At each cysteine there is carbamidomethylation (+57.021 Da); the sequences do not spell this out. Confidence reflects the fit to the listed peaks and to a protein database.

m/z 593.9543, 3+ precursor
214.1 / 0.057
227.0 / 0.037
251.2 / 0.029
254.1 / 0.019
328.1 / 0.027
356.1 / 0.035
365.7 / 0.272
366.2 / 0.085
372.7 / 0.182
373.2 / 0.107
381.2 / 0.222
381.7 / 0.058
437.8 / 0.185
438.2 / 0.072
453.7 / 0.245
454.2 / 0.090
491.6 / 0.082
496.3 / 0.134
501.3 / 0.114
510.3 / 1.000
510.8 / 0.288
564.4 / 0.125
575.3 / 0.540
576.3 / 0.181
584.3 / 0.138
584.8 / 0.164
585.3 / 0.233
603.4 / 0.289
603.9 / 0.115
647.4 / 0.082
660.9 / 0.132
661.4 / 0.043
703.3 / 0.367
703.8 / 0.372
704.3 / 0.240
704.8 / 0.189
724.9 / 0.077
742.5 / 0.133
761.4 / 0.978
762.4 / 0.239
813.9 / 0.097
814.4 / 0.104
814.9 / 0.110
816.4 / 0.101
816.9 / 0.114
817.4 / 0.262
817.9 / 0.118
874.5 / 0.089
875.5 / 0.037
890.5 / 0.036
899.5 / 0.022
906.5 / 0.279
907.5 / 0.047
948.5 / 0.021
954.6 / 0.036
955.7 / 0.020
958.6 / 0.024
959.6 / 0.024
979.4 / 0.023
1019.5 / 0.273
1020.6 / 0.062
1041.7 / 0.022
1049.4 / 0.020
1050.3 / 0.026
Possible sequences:
1) YTRPEMGALWDQNAK	99%
PTMs: none
Elemental formula: C78H118N22O24S
Monoisotopic mass: 1778.8410 Da
Precursor mass error: +0.0 ppm
Explained intensity: 51%
Bonds covered: 6 of 14
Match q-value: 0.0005
Source protein: Adenylosuccinate lyase (BAE27_00710, A0A1E7YVW9)
Protein positions: 5-19
Neutral mass: 1778.841 Da
Order taken from the database: Y1-E5, M6-A8, N13-K15
Peak annotations: 575.3 -> y5, 761.4 -> y6, 874.5 -> y7, 437.8 -> y7++, 647.4 -> b5, 906.5 -> b8, 453.7 -> b8++, 1019.5 -> b9, 510.3 -> b9++, 603.4 -> b10++, 660.9 -> b11++, 724.9 -> b12++, 501.3 -> b4-NH3 or b9-H2O++, 817.4 -> b14++ or b7-H2O, 576.3 -> y5 isotope, 762.4 -> y6 isotope, 875.5 -> y7 isotope, 907.5 -> b8 isotope, 1020.6 -> b9 isotope

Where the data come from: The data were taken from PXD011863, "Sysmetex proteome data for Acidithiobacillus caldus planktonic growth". Sampled organism(s): Acidithiobacillus caldus. Experimental condition: material: planktonic cells. Proteins were digested with trypsin. The instrument was LTQ Orbitrap Elite. MS2 resolution: low (0.5 m/z tolerance).